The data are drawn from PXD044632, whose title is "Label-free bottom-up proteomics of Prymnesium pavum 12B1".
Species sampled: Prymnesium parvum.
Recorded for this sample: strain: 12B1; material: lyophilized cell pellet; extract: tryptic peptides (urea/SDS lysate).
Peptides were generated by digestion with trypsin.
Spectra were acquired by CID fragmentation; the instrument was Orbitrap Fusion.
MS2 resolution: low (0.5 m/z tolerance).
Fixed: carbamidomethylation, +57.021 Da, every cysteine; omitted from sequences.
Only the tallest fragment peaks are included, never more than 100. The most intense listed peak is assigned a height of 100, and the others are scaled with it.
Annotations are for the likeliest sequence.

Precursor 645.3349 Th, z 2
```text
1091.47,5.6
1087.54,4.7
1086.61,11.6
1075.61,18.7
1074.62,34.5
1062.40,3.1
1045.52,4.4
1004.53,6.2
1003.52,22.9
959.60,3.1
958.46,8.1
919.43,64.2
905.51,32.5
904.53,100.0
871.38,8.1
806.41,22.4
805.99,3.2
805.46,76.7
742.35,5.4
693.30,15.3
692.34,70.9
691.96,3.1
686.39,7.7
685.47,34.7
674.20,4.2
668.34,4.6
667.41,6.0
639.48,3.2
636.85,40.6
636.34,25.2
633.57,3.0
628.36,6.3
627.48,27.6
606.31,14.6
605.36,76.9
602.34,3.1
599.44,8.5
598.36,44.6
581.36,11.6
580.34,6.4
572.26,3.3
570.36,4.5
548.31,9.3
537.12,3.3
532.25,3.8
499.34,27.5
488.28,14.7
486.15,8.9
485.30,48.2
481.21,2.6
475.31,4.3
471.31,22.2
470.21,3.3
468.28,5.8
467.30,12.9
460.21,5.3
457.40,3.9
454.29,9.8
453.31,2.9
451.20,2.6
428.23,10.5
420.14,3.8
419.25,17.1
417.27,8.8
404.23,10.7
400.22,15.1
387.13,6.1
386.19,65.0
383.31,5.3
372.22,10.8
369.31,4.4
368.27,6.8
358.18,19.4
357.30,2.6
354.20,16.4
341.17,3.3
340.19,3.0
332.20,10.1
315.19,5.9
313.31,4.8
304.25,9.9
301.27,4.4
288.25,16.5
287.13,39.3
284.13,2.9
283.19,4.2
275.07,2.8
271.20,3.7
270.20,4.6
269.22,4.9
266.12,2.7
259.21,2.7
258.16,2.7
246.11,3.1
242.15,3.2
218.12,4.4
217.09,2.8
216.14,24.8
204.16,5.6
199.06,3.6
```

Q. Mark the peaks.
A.
- y10, 904.53
- y7, 605.36
- y9, 805.46
- y8, 692.34
- b4, 386.19
- b5, 485.30
- b6, 598.36
- b3, 287.13
- b7, 685.47
- y12, 1074.62
- y10 iso1, 905.51
- prec-H2O^2+, 636.34
- b2, 216.14
- y11, 1003.52
- a4, 358.18
- y12 iso1, 1075.61
- y5, 419.25
- y8 iso1, 693.30
- y7 iso1, 606.31
- b5-H2O, 467.30
- b6-NH3, 581.36
- b12, 1086.61
- y4, 332.20
- y6, 548.31
- b5 iso1, 486.15
- b6 iso1, 599.44
- b9, 871.38
- b10, 958.46
- b7 iso1, 686.39
- b4-H2O, 368.27
- b6-H2O, 580.34
- y11 iso1, 1004.53
- b4 iso1, 387.13
- b7-H2O, 667.41
- y4-NH3, 315.19
- y2, 204.16
- b8, 742.35
- b3-H2O, 269.22
- b12 iso1, 1087.54
- a6, 570.36
- a5, 457.40
- y5 iso1, 420.14
- b2-NH3, 199.06
- b10 iso1, 959.60
- y3-NH3, 258.16

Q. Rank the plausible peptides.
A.
  SQAVVISGESGAGK [99%]

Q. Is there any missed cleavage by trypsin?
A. It has none.

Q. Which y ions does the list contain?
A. y2, y4, y5, y6, y7, y8, y9, y10, y11 and y12.

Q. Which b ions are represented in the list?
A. b2, b3, b4, b5, b6, b7, b8, b9, b10 and b12.